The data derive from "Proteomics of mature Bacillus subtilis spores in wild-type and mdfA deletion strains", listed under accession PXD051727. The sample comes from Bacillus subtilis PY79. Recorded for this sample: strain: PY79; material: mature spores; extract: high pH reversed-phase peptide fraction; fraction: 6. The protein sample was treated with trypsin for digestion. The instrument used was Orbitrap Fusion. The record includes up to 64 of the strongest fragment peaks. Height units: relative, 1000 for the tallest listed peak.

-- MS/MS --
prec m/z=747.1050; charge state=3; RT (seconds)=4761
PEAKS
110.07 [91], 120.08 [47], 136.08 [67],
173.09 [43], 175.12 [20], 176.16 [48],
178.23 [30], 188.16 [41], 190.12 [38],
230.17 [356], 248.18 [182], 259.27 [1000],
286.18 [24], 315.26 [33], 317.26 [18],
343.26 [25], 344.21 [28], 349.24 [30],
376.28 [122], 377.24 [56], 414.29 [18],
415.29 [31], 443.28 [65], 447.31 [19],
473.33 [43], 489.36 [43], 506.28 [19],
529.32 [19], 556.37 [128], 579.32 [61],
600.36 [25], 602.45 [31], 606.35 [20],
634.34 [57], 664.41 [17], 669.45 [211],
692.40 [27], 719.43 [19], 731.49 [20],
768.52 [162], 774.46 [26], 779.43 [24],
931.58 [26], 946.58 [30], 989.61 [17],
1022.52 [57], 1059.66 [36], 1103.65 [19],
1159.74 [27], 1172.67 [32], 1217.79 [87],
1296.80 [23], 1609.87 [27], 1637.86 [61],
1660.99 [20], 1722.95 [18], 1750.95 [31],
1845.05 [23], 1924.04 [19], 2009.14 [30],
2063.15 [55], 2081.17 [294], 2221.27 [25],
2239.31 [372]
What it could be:
1) [TMT6plex]-FW[Oxidation]LSQDK[TMT6plex]EELLK[TMT6plex], 90%
Modifications: a TMT 6/10/11-plex tag on the N-terminus, oxidation on W2, a TMT 6/10/11-plex tag on K7 and a TMT 6/10/11-plex tag on K12; Calculated mass: 2238.2869 Da; Mass error: +2.8 ppm; Intensity explained: 33%; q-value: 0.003; Source protein: S-ribosylhomocysteine lyase (luxS, O34667); Protein positions: 143-154; Species: Bacillus subtilis; Residues whose order the peaks leave open: Q5-D6, K7-E8
Peak assignments:
376.28	y1
489.36	y2
602.45	y3
731.49	y4
1217.79	y6
774.46	y9++
1660.99	y10
377.24	b1
579.32	b2
692.40	b3
779.43	b4
1022.52	b6
1637.86	b9
1750.95	b10
1845.05	y11-H2O
349.24	a1
664.41	a3
1609.87	a9
1722.95	a10
2239.31	precursor
120.08	imm. F
230.17	cleaved tag